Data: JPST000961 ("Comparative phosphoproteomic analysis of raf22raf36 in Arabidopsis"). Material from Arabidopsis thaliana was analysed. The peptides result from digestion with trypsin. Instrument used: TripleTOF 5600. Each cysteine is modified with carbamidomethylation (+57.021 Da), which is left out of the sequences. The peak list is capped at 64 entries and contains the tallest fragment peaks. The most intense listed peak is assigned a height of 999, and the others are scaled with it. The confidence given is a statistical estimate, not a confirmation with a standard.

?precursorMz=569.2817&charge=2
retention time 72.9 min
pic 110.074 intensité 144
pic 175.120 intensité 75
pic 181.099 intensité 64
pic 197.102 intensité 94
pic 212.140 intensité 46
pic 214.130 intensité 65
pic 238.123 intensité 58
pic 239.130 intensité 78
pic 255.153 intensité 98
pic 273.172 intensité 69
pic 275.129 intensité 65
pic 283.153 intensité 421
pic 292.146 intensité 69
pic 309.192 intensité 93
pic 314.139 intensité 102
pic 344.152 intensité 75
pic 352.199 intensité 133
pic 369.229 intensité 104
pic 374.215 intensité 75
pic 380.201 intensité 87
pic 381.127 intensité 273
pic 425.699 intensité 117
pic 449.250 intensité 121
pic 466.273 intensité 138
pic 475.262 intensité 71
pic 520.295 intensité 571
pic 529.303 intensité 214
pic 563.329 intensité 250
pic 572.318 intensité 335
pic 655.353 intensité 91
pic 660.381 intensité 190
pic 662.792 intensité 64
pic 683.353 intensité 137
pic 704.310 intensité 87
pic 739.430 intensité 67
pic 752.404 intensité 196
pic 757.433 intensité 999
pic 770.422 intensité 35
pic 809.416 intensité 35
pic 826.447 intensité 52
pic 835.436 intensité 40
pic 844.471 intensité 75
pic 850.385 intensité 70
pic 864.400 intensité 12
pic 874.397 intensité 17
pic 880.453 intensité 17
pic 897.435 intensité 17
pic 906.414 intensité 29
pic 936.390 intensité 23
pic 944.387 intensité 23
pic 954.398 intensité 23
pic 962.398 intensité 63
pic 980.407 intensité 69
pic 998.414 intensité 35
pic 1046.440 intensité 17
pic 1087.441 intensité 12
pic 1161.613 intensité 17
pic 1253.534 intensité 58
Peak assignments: 757.433 y7; 520.295 precursor-98^2+; 283.153 b3-98; 381.127 b3; 563.329 y5; 660.381 y6; 466.273 y4; 352.199 y3-17; 449.250 y4-17; 369.229 y3; 197.102 b2-17; 380.201 b4-98; 239.130 b5-98^2+; 175.120 y1; 214.130 b2; 826.447 y8-98; 906.414 y8-18
Proposed peptides:
1) GRS(ph)PPPPPPR	99%
PTMs: phosphorylation on S3
Chemical formula: C47H77N16O15P
Calculated mass: 1136.5492 Da
Intensity explained: 55%
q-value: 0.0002
Neutral mass: 1136.549 Da